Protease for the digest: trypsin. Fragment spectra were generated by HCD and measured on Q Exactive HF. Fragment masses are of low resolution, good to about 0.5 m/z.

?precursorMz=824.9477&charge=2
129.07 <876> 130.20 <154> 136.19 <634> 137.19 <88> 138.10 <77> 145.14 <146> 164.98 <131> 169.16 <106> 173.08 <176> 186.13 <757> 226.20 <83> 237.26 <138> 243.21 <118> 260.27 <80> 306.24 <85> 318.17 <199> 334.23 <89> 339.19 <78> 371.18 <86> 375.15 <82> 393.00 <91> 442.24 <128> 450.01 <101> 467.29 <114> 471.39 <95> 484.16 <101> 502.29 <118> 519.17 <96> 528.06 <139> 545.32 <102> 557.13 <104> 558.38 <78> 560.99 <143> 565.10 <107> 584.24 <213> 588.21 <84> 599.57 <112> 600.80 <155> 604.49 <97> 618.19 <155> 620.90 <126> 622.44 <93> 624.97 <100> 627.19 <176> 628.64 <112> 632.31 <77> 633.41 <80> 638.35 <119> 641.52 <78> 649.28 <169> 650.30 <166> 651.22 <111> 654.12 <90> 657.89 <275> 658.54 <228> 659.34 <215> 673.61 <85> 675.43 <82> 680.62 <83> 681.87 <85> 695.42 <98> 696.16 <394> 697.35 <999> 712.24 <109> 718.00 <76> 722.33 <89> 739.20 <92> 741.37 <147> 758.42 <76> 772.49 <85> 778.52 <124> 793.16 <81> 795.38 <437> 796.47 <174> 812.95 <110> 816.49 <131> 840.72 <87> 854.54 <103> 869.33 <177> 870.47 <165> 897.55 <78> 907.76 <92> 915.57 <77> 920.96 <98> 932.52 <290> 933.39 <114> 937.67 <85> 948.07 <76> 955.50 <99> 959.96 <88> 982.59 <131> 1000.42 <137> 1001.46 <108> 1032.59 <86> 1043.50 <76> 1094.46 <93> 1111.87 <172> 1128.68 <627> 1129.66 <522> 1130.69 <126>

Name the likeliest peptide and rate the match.
  ATYGKPVHHGVNQLK [0.99]

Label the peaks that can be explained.
129.07 (y1-H2O), 136.19 (imm Y), 145.14 (a2), 173.08 (b2), 260.27 (y2), 318.17 (b3-H2O), 375.15 (b4-H2O), 393.00 (b4), 502.29 (y4), 618.19 (b6), 641.52 (y6-NH3), 658.54 (y6), 795.38 (y7), 796.47 (y7 iso1), 854.54 (b8), 915.57 (y8-NH3), 932.52 (y8), 933.39 (y8 iso1), 1128.68 (y10), 1129.66 (y10 iso1)

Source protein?
Large ribosomal subunit protein eL15 (RPL15, P61313), residues 79 to 93.

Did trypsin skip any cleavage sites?
It has none.